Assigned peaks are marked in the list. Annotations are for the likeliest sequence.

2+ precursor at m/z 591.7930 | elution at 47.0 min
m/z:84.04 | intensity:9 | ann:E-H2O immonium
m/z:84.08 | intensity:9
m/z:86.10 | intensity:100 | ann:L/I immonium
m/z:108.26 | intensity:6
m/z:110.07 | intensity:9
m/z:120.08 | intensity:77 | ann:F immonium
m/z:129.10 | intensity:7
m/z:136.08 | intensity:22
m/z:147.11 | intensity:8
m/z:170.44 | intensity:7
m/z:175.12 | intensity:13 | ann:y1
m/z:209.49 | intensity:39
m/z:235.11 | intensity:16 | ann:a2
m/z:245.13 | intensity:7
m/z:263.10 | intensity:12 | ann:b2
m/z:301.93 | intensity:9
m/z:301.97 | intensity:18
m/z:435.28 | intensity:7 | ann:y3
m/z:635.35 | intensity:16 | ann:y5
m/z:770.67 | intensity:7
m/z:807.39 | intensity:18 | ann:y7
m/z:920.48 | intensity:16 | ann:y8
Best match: FDLGDAEFLR
Est. probability: 99%
Elemental formula: C54H79N13O17
Theoretical neutral mass: 1181.5717 Da
Error: -0.2 ppm
Bonds covered: 5 of 9
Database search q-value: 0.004
Precursor neutral mass: 1181.571 Da

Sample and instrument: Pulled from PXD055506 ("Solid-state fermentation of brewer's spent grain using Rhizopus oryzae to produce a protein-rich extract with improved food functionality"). Species in the dataset: Hordeum vulgare and Rhizopus arrhizus. Sample details: treatment: solid-state fermentation with Rhizopus oryzae. Proteins were subjected to digestion with trypsin. Note that the data were acquired on Q Exactive HF with HCD fragmentation.